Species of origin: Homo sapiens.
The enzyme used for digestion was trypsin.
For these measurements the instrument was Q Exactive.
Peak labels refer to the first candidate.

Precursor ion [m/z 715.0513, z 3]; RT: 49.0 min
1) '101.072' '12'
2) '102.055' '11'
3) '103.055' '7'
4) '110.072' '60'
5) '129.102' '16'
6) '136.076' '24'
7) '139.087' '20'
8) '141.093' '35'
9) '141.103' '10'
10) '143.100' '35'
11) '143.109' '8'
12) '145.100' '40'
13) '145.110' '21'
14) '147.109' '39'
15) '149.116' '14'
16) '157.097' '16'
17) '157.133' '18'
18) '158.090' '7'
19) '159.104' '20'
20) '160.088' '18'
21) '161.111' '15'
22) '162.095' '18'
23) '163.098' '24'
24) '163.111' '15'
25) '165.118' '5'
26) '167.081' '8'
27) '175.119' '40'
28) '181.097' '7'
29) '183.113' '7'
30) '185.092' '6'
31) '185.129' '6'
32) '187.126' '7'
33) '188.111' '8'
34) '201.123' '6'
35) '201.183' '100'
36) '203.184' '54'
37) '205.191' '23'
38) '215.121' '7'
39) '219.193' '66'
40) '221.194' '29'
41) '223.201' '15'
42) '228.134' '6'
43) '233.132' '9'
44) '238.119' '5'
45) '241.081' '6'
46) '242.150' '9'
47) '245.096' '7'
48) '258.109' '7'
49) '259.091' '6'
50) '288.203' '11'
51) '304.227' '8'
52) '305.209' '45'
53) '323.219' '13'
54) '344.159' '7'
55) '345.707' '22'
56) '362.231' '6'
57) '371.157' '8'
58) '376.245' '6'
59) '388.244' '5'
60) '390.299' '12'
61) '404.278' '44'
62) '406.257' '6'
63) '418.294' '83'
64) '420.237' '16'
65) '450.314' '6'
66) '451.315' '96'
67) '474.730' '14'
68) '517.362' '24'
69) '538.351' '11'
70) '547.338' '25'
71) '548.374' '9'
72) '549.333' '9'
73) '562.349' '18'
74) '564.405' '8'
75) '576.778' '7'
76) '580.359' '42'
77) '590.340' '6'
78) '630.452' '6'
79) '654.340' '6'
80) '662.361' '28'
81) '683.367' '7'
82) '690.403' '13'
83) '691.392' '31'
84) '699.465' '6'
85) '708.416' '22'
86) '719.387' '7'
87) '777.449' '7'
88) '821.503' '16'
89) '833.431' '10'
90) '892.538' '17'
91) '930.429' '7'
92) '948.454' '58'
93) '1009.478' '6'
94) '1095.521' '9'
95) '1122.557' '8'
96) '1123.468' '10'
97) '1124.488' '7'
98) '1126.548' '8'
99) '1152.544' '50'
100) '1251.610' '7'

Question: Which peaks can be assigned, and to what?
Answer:
101.072  imm Q
102.055  imm E
228.134  int GVA
345.707  y3-H2O++
390.299  a1
418.294  b1
451.315  y1
547.338  b2
562.349  y2-H2O
580.359  y2
662.361  b3
690.403  y3-H2O
691.392  y3-NH3
708.416  y3
719.387  b4
821.503  y4
833.431  b5
892.538  y5
948.454  b6
1095.521  b7
1152.544  b8
1251.610  b9

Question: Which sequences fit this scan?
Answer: [iTRAQ8plex]-IEDGNDFGVAIQEK[iTRAQ8plex]
ID confidence: 0.99